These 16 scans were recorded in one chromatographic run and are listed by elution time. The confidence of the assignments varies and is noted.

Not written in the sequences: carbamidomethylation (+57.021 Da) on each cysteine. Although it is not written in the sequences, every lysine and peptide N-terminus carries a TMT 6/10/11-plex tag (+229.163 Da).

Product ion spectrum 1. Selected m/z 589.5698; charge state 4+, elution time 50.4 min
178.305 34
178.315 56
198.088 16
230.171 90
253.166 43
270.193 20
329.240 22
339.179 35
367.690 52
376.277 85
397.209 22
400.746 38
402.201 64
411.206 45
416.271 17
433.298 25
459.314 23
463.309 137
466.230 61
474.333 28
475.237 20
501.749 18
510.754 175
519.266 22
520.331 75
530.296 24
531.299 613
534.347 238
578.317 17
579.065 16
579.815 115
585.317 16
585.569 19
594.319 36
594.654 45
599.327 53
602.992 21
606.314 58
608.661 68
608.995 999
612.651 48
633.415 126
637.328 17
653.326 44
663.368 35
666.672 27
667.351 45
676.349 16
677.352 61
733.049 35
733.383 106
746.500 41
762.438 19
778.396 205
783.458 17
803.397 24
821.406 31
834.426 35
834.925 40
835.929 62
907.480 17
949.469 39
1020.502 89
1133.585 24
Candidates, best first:
- VSDIRPGQDVTVTTDSGK and a sodium ion in place of a proton (+21.982 Da), position not fixed by the fragments (good)
Peaks accounted for: 230.171 [tag ion], 270.193 [int IR], 329.240 [b1], 376.277 [y1], 400.746 [b5²⁺], 416.271 [b2], 433.298 [y2], 520.331 [y3], 531.299 [b3], 579.815 [y9²⁺], 585.317 [p-NH3⁴⁺], 585.569 [p-NH3⁴⁺ isotope], 599.327 [b9²⁺], 608.995 [y15³⁺], 637.328 [y10²⁺], 676.349 [y17³⁺], 778.396 [y13²⁺], 783.458 [b5-NH3]

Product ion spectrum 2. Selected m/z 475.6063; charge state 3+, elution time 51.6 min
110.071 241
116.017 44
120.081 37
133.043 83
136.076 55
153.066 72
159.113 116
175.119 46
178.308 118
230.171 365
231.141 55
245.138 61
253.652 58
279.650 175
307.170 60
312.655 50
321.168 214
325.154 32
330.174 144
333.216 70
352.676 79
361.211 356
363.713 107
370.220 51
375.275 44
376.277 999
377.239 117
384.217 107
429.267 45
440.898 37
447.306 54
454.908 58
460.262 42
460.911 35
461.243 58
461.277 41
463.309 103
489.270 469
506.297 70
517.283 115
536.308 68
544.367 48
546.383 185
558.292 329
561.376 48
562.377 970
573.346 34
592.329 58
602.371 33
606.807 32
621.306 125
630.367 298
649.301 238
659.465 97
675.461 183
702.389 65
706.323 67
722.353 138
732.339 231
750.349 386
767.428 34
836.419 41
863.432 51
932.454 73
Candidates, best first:
- MQCTLSVK (firm)
Formula: C55[13C]8H111N13[15N]2O17S2
Precursor error: +2.7 ppm
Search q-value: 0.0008
Cleavage: one end was not made by the enzyme
Order not shown by the fragments: S6-V7
Peaks accounted for: 133.043 [immonium C(cam)], 230.171 [tag ion], 333.216 [a1], 361.211 [b1], 376.277 [y1], 460.262 [y6-NH3²⁺], 461.277 [a2], 489.270 [b2], 544.367 [y3-H2O], 562.377 [y3], 621.306 [a3], 649.301 [b3], 675.461 [y4], 722.353 [a4], 732.339 [b4-H2O], 750.349 [b4], 863.432 [b5], 932.454 [b6-H2O]

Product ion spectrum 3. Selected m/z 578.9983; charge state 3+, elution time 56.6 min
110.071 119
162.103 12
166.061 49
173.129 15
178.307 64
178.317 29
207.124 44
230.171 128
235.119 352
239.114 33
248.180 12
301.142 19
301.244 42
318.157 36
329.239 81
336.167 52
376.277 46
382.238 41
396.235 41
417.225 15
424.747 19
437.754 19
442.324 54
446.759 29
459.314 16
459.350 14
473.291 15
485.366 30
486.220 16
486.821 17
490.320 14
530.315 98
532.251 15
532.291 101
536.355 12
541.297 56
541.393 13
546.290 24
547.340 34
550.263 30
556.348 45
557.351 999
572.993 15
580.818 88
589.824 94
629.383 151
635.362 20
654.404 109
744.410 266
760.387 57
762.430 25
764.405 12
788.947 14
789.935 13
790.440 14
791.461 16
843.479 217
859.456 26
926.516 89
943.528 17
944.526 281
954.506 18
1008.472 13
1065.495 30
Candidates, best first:
- VIDPHTVDVD[Dehydrated]GK (good)
Formula: C72[13C]8H129N17[15N]2O23
Precursor error: +0.7 ppm
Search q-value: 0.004
Order not shown by the fragments: D10-G11
Peaks accounted for: 110.071 [immonium H], 207.124 [int PH-CO], 230.171 [tag ion], 235.119 [int PH], 239.114 [int HT], 301.244 [a1], 318.157 [int PHT-H2O], 329.239 [b1], 336.167 [int PHT], 376.277 [y1], 396.235 [b5²⁺], 437.754 [b6-H2O²⁺], 442.324 [b2], 446.759 [b6²⁺], 530.315 [y3], 532.291 [y8-H2O²⁺], 541.297 [y8²⁺], 550.263 [int PHTVD], 557.351 [b3], 572.993 [p-H2O³⁺], 580.818 [y9-H2O²⁺], 589.824 [y9²⁺], 629.383 [y4], 654.404 [b4], 744.410 [y5], 791.461 [b5], 843.479 [y6], 926.516 [y7-H2O], 944.526 [y7]

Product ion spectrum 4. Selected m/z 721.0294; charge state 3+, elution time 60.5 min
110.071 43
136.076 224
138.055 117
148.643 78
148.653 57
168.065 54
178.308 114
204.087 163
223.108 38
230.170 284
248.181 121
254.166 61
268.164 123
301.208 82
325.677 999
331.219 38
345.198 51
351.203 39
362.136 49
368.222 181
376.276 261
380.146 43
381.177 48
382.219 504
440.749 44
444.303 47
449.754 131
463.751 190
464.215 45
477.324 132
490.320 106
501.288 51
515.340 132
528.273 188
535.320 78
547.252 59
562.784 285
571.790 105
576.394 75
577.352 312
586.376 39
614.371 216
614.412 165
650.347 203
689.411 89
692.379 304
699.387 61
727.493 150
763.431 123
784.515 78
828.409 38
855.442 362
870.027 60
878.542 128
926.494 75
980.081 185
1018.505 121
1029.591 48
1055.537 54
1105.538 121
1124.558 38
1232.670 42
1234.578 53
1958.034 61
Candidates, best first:
- APHDLYESYYN[Deamidated]SNK as its M+1 isotope (good)
Formula: C92[13C]8H144N20[15N]2O31
Order not shown by the fragments: P2-H3
Peaks accounted for: 110.071 [immonium H], 136.076 [immonium Y], 230.170 [tag ion], 268.164 [b3²⁺], 301.208 [b1], 325.677 [b4²⁺], 362.136 [int YES-H2O], 376.276 [y1], 380.146 [int YES], 382.219 [b5²⁺], 463.751 [b6²⁺], 490.320 [y2], 528.273 [b7²⁺], 535.320 [b3], 562.784 [b8-H2O²⁺], 571.790 [b8²⁺], 577.352 [y3], 650.347 [b4], 692.379 [y4], 763.431 [b5], 855.442 [y5], 926.494 [b6], 1018.505 [y6], 1055.537 [b7], 1105.538 [y7], 1124.558 [b8-H2O], 1234.578 [y8]

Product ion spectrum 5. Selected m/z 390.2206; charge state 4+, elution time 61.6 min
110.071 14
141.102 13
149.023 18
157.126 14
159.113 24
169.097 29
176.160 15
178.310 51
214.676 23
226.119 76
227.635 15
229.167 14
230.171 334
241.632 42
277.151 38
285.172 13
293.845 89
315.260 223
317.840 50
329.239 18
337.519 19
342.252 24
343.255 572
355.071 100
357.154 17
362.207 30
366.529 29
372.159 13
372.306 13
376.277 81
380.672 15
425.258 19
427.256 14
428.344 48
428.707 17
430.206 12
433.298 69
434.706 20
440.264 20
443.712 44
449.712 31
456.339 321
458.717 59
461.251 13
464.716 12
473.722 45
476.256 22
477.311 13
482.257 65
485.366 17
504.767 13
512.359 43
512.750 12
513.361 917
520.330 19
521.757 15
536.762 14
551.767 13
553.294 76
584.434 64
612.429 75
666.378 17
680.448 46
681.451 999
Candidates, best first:
- IIGVSVDSSGK + a calcium ion in place of two protons (+37.947 Da) (site open) (good)
Peaks accounted for: 230.171 [tag ion], 315.260 [a1], 343.255 [b1], 372.159 [y5-NH3²⁺], 376.277 [y1], 380.672 [y5²⁺], 428.344 [a2], 430.206 [y6²⁺], 433.298 [y2], 456.339 [b2], 464.716 [y7-H2O²⁺], 473.722 [y7²⁺], 485.366 [a3], 513.361 [b3], 520.330 [y3], 551.767 [y9²⁺], 584.434 [a4], 612.429 [b4], 681.451 [b5-H2O]

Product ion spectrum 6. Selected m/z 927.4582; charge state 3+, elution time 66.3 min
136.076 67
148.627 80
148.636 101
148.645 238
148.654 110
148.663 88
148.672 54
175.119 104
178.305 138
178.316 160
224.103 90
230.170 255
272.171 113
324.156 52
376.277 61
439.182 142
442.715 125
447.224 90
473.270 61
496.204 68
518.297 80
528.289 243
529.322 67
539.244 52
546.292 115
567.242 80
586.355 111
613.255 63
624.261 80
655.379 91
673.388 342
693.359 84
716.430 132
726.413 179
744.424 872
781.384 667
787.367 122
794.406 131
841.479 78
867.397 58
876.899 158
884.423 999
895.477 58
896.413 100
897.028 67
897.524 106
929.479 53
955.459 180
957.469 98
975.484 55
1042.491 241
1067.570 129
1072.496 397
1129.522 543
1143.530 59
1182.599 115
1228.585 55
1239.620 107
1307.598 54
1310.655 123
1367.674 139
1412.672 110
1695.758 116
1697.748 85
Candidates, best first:
- WGISAPPEN[Deamidated]GAGPSVSSAPGSDQQPR as its M+1 isotope (good)
Formula: C116[13C]4H184N33[15N]O42
Order not shown by the fragments: W1-G2, P7-E8, P13-S14, G20-D22
Peaks accounted for: 175.119 [y1], 230.170 [tag ion], 272.171 [y2], 324.156 [int PPE], 439.182 [int PPEN[Deamidated]], 442.715 [y8²⁺], 473.270 [b2], 496.204 [int PPEN[Deamidated]G], 528.289 [y4], 567.242 [int PPEN[Deamidated]GA], 586.355 [b3], 613.255 [int PGSDQQ], 655.379 [b4-H2O], 673.388 [b4], 716.430 [a5], 726.413 [b5-H2O], 744.424 [b5], 787.367 [y7], 841.479 [b6], 867.397 [y8-NH3], 884.423 [y8], 955.459 [y9], 1042.491 [y10], 1067.570 [b8], 1129.522 [y11], 1182.599 [b9], 1228.585 [y12], 1239.620 [b10], 1310.655 [b11], 1367.674 [b12], 1412.672 [y14], 1695.758 [y18-NH3]

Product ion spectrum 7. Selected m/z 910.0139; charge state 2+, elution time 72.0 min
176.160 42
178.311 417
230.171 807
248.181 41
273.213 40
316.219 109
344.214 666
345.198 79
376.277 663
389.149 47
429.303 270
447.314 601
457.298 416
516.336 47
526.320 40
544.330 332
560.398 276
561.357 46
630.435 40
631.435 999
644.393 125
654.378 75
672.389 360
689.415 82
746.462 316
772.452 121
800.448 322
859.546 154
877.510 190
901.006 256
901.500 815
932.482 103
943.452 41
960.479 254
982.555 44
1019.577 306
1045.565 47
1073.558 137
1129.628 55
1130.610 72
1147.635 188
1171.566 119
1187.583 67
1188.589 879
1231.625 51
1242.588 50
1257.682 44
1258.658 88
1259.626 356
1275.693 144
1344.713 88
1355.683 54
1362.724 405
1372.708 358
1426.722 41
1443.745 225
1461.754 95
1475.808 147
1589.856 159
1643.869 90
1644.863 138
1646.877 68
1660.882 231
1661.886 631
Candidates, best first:
- NLSQQCLN[Deamidated]ALAK (firm)
Formula: C72[13C]8H137N19[15N]2O24S
Precursor error: +3.1 ppm
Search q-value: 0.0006
Order not shown by the fragments: none
Peaks accounted for: 230.171 [tag ion], 316.219 [a1], 344.214 [b1], 376.277 [y1], 389.149 [int CLN[Deamidated]], 429.303 [a2], 447.314 [y2], 457.298 [b2], 516.336 [a3], 526.320 [b3-H2O], 544.330 [b3], 560.398 [y3], 631.435 [y4], 644.393 [a4], 654.378 [b4-H2O], 672.389 [b4], 746.462 [y5], 772.452 [a5], 800.448 [b5], 859.546 [y6], 901.006 [p-H2O²⁺], 901.500 [p-NH3²⁺], 932.482 [a6], 943.452 [b6-NH3], 960.479 [b6], 1019.577 [y7], 1045.565 [a7], 1073.558 [b7], 1130.610 [y8-NH3], 1147.635 [y8], 1171.566 [b8-NH3], 1188.589 [b8], 1231.625 [a9], 1258.658 [y9-NH3], 1259.626 [b9], 1275.693 [y9], 1344.713 [y10-H2O], 1355.683 [b10-NH3], 1362.724 [y10], 1372.708 [b10], 1426.722 [b11-NH3], 1443.745 [b11], 1475.808 [y11]

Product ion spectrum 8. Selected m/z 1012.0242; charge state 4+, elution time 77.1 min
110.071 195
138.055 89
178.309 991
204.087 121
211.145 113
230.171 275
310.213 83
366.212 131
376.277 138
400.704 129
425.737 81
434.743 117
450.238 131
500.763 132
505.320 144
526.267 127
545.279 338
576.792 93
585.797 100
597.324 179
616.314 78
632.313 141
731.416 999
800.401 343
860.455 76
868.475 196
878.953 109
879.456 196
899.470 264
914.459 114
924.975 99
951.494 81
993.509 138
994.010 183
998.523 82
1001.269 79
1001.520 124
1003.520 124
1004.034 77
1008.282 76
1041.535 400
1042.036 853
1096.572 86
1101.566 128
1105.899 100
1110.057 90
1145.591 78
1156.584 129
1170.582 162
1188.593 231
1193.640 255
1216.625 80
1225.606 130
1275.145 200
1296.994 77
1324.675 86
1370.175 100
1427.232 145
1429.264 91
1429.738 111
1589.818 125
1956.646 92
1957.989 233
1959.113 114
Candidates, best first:
- AEDSPAVTSTPLVVTEHPVEPTTELPVEHPEEK and a sodium ion in place of a proton (+21.982 Da), position not fixed by the fragments (tentative)
Peaks accounted for: 110.071 [immonium H], 211.145 [int PL], 230.171 [tag ion], 310.213 [int PLV], 366.212 [y4²⁺], 376.277 [y1], 425.737 [y5-H2O²⁺], 434.743 [y5²⁺], 505.320 [y2], 545.279 [b3], 597.324 [y8²⁺], 632.313 [b4], 731.416 [y4], 800.401 [b6], 868.475 [y5], 878.953 [y13²⁺], 879.456 [y13²⁺ isotope], 899.470 [b7], 1041.535 [y16²⁺], 1042.036 [y16²⁺ isotope], 1110.057 [y17²⁺], 1170.582 [b10-H2O], 1188.593 [b10], 1193.640 [y8], 1370.175 [b24²⁺]

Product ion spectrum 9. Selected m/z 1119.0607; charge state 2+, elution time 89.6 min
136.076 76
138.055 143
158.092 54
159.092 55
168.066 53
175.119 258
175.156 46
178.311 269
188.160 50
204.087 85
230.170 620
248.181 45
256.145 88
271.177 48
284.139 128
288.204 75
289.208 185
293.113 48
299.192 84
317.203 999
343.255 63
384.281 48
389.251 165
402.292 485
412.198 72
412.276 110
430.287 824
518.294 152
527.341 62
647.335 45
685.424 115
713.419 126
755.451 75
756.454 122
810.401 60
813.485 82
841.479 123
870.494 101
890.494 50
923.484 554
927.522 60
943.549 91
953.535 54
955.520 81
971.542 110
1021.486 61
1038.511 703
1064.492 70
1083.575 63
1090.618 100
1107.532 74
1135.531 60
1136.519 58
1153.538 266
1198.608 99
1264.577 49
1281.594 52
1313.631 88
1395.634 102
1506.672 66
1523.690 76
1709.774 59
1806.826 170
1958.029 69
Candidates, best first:
- SLPWQNQN[Deamidated]DLYEETLR as its M+1 isotope (good)
Formula: C96[13C]4H151N24[15N]O33
Order not shown by the fragments: none
Peaks accounted for: 136.076 [immonium Y], 158.092 [y1-NH3], 159.092 [immonium W], 175.119 [y1], 230.170 [tag ion], 256.145 [int PW-CO], 271.177 [y2-NH3], 284.139 [int PW], 288.204 [y2], 289.208 [a1], 293.113 [int YE], 317.203 [b1], 389.251 [y3], 402.292 [a2], 412.198 [int PWQ], 412.276 [b2-H2O], 430.287 [b2], 518.294 [y4], 527.341 [b3], 647.335 [y5], 685.424 [a4], 713.419 [b4], 810.401 [y6], 813.485 [a5], 841.479 [b5], 923.484 [y7], 927.522 [a6], 955.520 [b6], 1021.486 [y8-NH3], 1038.511 [y8], 1083.575 [b7], 1135.531 [y9-H2O], 1136.519 [y9-NH3], 1153.538 [y9], 1198.608 [b8], 1264.577 [y10-NH3], 1281.594 [y10], 1313.631 [b9], 1395.634 [y11], 1506.672 [y12-NH3], 1523.690 [y12], 1709.774 [y13], 1806.826 [y14]

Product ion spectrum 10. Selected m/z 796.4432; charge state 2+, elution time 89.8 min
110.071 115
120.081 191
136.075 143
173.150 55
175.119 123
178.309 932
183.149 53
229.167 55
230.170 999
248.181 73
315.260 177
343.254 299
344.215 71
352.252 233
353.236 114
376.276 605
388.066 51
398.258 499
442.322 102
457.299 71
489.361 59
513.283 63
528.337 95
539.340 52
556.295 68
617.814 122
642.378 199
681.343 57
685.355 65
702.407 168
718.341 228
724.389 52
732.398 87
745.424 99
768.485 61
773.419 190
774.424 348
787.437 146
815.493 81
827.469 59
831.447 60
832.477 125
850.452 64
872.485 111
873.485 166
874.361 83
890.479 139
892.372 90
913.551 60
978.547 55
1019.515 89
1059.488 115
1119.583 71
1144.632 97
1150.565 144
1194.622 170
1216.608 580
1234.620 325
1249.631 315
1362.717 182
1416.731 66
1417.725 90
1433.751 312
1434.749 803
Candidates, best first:
- IVMELYTDK and a sodium ion in place of a proton (+21.982 Da), position not fixed by the fragments (good)
Peaks accounted for: 136.075 [immonium Y], 230.170 [tag ion], 315.260 [a1], 343.254 [b1], 376.276 [y1], 442.322 [b2], 513.283 [y2], 702.407 [b4], 787.437 [p-H2O²⁺], 815.493 [b5], 890.479 [y5], 978.547 [b6], 1019.515 [y6], 1150.565 [y7], 1216.608 [b8], 1249.631 [y8]

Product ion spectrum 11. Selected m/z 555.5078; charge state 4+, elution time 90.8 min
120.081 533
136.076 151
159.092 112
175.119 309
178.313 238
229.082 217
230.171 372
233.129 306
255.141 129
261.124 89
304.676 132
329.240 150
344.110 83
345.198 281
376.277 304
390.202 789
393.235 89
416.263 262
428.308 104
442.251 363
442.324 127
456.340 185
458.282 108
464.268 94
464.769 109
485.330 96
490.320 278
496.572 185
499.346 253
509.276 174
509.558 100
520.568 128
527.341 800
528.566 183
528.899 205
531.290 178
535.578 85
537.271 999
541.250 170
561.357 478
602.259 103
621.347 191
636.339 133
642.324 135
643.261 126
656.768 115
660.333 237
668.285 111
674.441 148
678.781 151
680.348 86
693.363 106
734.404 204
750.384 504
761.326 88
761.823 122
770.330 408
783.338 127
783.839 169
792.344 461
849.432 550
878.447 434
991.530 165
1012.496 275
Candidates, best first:
- CFVGGLAWATNDEDLQR + a calcium ion in place of two protons (+37.947 Da) (site open) (good)
Peaks accounted for: 120.081 [immonium F], 159.092 [immonium W], 175.119 [y1], 230.171 [tag ion], 390.202 [b1], 416.263 [y3], 509.276 [a2], 531.290 [y4], 537.271 [b2], 636.339 [b3], 642.324 [y5-H2O], 643.261 [y10²⁺], 660.333 [y5], 678.781 [y11²⁺], 693.363 [b4], 750.384 [b5], 783.338 [y14-H2O²⁺], 783.839 [y14-H2O²⁺ isotope], 792.344 [y14²⁺]

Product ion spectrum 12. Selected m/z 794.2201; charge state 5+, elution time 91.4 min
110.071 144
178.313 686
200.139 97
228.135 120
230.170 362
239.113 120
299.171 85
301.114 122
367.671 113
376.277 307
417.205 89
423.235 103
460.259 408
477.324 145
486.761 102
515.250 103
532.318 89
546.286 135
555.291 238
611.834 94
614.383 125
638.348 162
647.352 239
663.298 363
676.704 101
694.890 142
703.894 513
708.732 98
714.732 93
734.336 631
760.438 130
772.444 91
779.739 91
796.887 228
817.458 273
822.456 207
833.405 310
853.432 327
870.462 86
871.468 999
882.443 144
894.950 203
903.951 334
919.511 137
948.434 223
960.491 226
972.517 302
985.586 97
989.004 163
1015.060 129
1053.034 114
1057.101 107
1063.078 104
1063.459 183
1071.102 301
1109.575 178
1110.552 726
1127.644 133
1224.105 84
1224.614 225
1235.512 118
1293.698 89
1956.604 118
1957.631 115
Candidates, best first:
- GCTDAVDN[Deamidated]GDKLTLGQDINILALHTPCHTK as its M+1 isotope (good)
Formula: C161[13C]12H284N43[15N]3O55S2
Order not shown by the fragments: G1-D4, G9-D10, P26-C27
Peaks accounted for: 110.071 [immonium H], 200.139 [int IN-CO], 228.135 [int IN], 230.170 [tag ion], 239.113 [int HT], 299.171 [int LGQ], 301.114 [int GQD], 376.277 [y1], 423.235 [int ALHT], 477.324 [y2], 486.761 [y6²⁺], 546.286 [y7-H2O²⁺], 555.291 [y7²⁺], 611.834 [y8²⁺], 614.383 [y3], 638.348 [y9-H2O²⁺], 647.352 [y9²⁺], 663.298 [b4], 694.890 [y10-H2O²⁺], 703.894 [y10²⁺], 734.336 [b5], 760.438 [y11²⁺], 796.887 [b11²⁺], 817.458 [y12²⁺], 833.405 [b6], 853.432 [b12²⁺], 871.468 [y5], 894.950 [b13-H2O²⁺], 903.951 [b13²⁺], 948.434 [b7], 960.491 [b14²⁺], 972.517 [y6], 989.004 [b15²⁺], 1053.034 [b16²⁺], 1063.459 [b8], 1109.575 [y7], 1110.552 [b17²⁺], 1224.105 [b19²⁺], 1224.614 [b19²⁺ isotope], 1235.512 [b10], 1293.698 [y9]

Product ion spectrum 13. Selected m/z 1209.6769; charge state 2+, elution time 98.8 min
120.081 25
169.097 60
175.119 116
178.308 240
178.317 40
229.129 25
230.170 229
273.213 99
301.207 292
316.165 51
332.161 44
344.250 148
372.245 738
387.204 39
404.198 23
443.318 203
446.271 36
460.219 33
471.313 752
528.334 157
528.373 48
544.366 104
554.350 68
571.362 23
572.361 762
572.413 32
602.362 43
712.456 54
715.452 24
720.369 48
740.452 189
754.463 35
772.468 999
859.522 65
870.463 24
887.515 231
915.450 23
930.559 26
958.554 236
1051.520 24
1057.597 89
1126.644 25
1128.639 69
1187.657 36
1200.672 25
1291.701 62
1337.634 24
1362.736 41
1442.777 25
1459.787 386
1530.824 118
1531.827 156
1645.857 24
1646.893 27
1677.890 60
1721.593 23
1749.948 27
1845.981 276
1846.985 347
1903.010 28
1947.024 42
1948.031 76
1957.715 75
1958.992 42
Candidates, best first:
- AAVTPAFAPAYAGIN[Deamidated]GLGVSLAR as its M+1 isotope (good)
Formula: C108[13C]4H178N27[15N]O31
Order not shown by the fragments: P5-A6, G13-N15, G18-V19, S20-A22
Peaks accounted for: 120.081 [immonium F], 169.097 [int PA], 175.119 [y1], 229.129 [y2-NH3], 230.170 [tag ion], 273.213 [a1], 301.207 [b1], 316.165 [int PAF], 332.161 [int PAY], 344.250 [a2], 372.245 [b2], 387.204 [int PAFA], 443.318 [a3], 446.271 [y4], 460.219 [int PAYAG], 471.313 [b3], 544.366 [a4], 554.350 [b4-H2O], 572.361 [b4], 602.362 [y6], 712.456 [a6], 715.452 [y7], 740.452 [b6], 754.463 [y8-H2O], 772.468 [y8], 859.522 [a7], 870.463 [y9-NH3], 887.515 [b7], 930.559 [a8], 958.554 [b8], 1057.597 [y11], 1126.644 [b10], 1128.639 [y12], 1200.672 [p-NH3²⁺], 1291.701 [y13], 1362.736 [y14], 1442.777 [y15-NH3], 1459.787 [y15], 1677.890 [y17], 1845.981 [y19], 1846.985 [y19 isotope], 1947.024 [y20], 1948.031 [y20 isotope]

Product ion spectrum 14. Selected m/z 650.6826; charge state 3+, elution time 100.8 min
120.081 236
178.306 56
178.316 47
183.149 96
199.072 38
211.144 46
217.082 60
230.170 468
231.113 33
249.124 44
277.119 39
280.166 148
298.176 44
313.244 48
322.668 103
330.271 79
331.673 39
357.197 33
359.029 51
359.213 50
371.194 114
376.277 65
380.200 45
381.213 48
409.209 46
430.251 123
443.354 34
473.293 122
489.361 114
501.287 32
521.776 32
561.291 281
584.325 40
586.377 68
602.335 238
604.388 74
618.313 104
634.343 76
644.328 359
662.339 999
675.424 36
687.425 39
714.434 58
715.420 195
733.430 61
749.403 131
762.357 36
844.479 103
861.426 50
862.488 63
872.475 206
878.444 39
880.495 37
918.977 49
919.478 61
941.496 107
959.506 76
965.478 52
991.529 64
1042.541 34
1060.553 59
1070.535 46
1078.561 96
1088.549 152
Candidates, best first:
- EAMTPLSEFED[Dehydrated]KL (tentative)
- EAMTPLSEFE[Dehydrated]DKL (speculative)
Peaks accounted for under the best match: 120.081 [immonium F], 183.149 [int PL-CO], 199.072 [int SE-H2O], 211.144 [int PL], 217.082 [int SE], 230.170 [tag ion], 249.124 [int EF-CO], 277.119 [int EF], 280.166 [int PLS-H2O], 298.176 [int PLS], 359.213 [b1], 430.251 [b2], 489.361 [y2], 561.291 [b3], 584.325 [int ED[Dehydrated]K], 586.377 [y3], 634.343 [a4], 644.328 [b4-H2O], 662.339 [b4], 715.420 [y4], 844.479 [y5-H2O], 862.488 [y5], 872.475 [b6], 941.496 [b7-H2O], 959.506 [b7], 991.529 [y6], 1060.553 [y7-H2O], 1070.535 [b8-H2O], 1078.561 [y7], 1088.549 [b8]

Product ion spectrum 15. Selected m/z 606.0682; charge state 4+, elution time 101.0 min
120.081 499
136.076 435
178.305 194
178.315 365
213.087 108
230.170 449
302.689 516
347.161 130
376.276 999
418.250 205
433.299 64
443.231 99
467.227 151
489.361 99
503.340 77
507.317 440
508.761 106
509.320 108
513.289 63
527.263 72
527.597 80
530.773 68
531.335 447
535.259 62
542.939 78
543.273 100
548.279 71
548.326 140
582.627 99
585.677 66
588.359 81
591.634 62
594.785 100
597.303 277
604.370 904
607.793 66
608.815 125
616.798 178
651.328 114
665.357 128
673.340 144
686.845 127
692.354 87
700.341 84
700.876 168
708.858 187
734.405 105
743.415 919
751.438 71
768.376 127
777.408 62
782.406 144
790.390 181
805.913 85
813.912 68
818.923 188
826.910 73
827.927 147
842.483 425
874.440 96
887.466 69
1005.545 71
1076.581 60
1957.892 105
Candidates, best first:
- TSLPDVYAIGDVATFPMK and a calcium ion in place of two protons (+37.947 Da), position not fixed by the fragments (good)
Peaks accounted for: 120.081 [immonium F], 136.076 [immonium Y], 213.087 [int PD], 230.170 [tag ion], 302.689 [y3²⁺], 376.276 [y1], 418.250 [b2], 503.340 [a3], 507.317 [y2], 531.335 [b3], 604.370 [y3], 607.793 [y9-H2O²⁺], 616.798 [y9²⁺], 673.340 [y10²⁺], 700.341 [y11-NH3²⁺], 708.858 [y11²⁺], 734.405 [y4-NH3], 743.415 [b5], 751.438 [y4], 790.390 [y12²⁺], 842.483 [b6], 1005.545 [b7], 1076.581 [b8]

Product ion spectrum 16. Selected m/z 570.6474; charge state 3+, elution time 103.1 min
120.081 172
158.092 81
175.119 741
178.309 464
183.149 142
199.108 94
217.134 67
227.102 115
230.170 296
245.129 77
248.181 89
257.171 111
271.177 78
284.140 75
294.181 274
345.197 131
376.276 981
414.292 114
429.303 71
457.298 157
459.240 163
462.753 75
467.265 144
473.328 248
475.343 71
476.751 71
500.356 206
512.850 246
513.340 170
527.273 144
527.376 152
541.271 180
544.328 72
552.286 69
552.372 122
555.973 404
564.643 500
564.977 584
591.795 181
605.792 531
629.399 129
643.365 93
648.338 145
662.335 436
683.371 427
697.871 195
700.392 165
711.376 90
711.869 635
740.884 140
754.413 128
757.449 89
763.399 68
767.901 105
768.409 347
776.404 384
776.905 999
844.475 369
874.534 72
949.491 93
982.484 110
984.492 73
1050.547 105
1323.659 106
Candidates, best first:
- DNLATSVEELVLR with a sodium ion in place of a proton (+21.982 Da) (unlocalised) (good)
Organism: Arabidopsis thaliana
Peaks accounted for: 158.092 [y1-NH3], 175.119 [y1], 230.170 [tag ion], 271.177 [y2-NH3], 345.197 [b1], 459.240 [b2], 500.356 [y4], 544.328 [a3], 564.643 [p-H2O³⁺], 564.977 [p-H2O³⁺ isotope], 629.399 [y5], 643.365 [b4], 683.371 [y12²⁺], 763.399 [y6-NH3], 949.491 [y8-NH3], 1050.547 [y9-NH3], 1323.659 [b10]

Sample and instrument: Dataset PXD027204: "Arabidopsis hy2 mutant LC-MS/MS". Sample organism: Arabidopsis thaliana. Seedlings lysed in urea/SDS buffer, FASP digestion, TMT6 labelling, offline pre-fractionation on Ultimate 3000, nano-LC-MS/MS on Orbitrap Fusion Lumos with EASY-nLC; Proteome Discoverer 2.1 and Scaffold Q+. Experimental condition: strain: Col-4; material: seedlings; genotype: wild type; medium: half-strength Murashige and Skoog, 1% sucrose, agar; fraction: 5. Protein cleavage by trypsin. How were the spectra acquired? On Orbitrap Fusion Lumos, using HCD.